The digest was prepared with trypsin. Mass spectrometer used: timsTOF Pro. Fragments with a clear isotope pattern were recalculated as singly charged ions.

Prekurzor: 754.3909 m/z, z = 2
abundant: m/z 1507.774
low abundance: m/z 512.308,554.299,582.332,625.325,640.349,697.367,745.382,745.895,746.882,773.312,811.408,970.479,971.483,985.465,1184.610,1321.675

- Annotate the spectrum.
  582.33 (y4); 625.33 (b5); 697.37 (y5); 745.38 (precursor-H2O++); 811.41 (b6); 970.48 (y7); 1184.61 (y8); 1321.68 (y9); 1507.77 (precursor)

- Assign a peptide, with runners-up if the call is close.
  SVHK[hydroxyisobutyryl]SWDIFFR (high)

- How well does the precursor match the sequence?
  We calculate m/z 754.3883, so the error is +3.5 ppm.

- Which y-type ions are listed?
  y4, y5, y7, y8 and y9.

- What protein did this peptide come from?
  2-oxoglutarate dehydrogenase complex component E1 (Ogdh, Q60597), residues 71 to 81.

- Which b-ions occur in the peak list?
  b5 and b6.